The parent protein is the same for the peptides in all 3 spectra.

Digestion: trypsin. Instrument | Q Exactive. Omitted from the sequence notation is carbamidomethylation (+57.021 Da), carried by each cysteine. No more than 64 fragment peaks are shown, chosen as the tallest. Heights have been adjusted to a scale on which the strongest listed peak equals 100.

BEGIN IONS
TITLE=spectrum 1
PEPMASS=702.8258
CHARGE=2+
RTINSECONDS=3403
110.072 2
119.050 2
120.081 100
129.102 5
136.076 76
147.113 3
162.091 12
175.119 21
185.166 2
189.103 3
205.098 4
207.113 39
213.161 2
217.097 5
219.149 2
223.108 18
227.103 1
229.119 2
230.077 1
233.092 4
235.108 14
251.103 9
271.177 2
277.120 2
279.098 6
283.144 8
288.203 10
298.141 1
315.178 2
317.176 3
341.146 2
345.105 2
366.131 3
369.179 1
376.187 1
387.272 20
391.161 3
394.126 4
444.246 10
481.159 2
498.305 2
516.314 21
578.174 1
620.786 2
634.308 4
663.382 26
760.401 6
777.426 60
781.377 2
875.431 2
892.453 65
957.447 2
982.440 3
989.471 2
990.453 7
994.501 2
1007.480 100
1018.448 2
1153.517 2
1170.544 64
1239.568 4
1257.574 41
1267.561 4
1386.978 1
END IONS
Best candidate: FSYDDNFEVIR
Estimated confidence: high
Could also be: none found
Assigned peaks: F immonium (120.081); Y immonium (136.076); y1 (175.119); int VI-CO (185.166); a2 (207.113); int VI (213.161); b2-H2O (217.097); int SY-CO (223.108); int EV (229.119); int DN (230.077); int SY-H2O (233.092); b2 (235.108); int SY (251.103); y2-NH3 (271.177); int FE (277.120); int YD (279.098); y2 (288.203); int DDN (345.105); int SYD (366.131); int FEV (376.187); y3 (387.272); int NFE (391.161); int YDD (394.126); int SYDD (481.159); y4-H2O (498.305); y4 (516.314); y5 (663.382); y6-NH3 (760.401); y6 (777.426); y7-NH3 (875.431); y7 (892.453); y8-H2O (989.471); y8-NH3 (990.453); y8 (1007.480); y9-NH3 (1153.517); y9 (1170.544); y10-H2O (1239.568); y10 (1257.574)

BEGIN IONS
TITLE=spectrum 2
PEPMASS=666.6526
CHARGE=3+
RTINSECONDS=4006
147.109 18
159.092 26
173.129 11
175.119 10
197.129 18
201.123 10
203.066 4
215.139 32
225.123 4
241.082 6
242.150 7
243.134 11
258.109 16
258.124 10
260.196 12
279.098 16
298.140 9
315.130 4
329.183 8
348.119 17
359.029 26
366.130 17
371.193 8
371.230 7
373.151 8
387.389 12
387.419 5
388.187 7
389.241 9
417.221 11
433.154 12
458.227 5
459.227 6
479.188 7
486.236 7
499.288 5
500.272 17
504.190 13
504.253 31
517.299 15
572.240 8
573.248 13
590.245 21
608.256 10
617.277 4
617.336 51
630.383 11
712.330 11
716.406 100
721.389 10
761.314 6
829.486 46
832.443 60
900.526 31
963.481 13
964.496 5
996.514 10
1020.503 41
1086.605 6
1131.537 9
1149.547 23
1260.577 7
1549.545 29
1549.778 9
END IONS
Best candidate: EIYDSLQEGMDSIQEIK
Estimated confidence: high
Could also be: none found
Assigned peaks: a2 (215.139); b2-H2O (225.123); b2 (243.134); y2 (260.196); int QEG (315.130); int SLQ (329.183); int YDS-H2O (348.119); int YDS (366.130); int LQE (371.193); y3-H2O (371.230); b3-H2O (388.187); y3 (389.241); int SLQE (458.227); y4-H2O (499.288); y4-NH3 (500.272); y4 (517.299); b5-H2O (590.245); b5 (608.256); y5 (630.383); y7 (832.443); y8 (963.481); y9 (1020.503); y10-H2O (1131.537); y10 (1149.547); y11-NH3 (1260.577)
Likely co-fragmented peptide: MDWALVLSGGGAR, 2+, precursor 666.84. Ions: y1 (175.119); y5 (417.221); b3 (433.154); b4 (504.190); y6 (504.253); b5 (617.277); y7 (617.336); y8 (716.406); y9 (829.486); y10 (900.526); y11 (1086.605)

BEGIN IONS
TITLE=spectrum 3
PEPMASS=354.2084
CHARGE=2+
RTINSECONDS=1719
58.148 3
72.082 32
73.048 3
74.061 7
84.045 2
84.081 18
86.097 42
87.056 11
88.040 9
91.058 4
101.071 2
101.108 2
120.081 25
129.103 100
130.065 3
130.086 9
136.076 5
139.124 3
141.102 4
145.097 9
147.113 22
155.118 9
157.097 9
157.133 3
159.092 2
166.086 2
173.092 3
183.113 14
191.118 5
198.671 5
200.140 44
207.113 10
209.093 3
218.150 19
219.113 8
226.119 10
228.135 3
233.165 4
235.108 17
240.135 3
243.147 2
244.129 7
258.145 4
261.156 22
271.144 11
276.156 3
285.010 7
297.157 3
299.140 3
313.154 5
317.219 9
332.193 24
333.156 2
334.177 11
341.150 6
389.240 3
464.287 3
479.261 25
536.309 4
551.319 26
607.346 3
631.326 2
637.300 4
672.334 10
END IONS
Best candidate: GVSFVAK
Estimated confidence: high
Could also be: none found
Assigned peaks: V immonium (72.082); K-NH3 immonium (84.081); K immonium (101.108); F immonium (120.081); a2 (129.103); y1-NH3 (130.086); y1 (147.113); b2 (157.097); y2-H2O (200.140); y2 (218.150); b3-H2O (226.119); b3 (244.129); y3 (317.219); int VSF (334.177); y4 (464.287); y5 (551.319)

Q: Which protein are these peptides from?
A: ABC transporter ATP-binding protein (FUT82_14275, A0A0B7GXR8, Treponema phagedenis).

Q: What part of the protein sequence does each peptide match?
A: EIYDSLQEGMDSIQEIK (200-216), FSYDDNFEVIR (345-355), GVSFVAK (356-362).

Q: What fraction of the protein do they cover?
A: That is 35 of 577 residues, so 6%.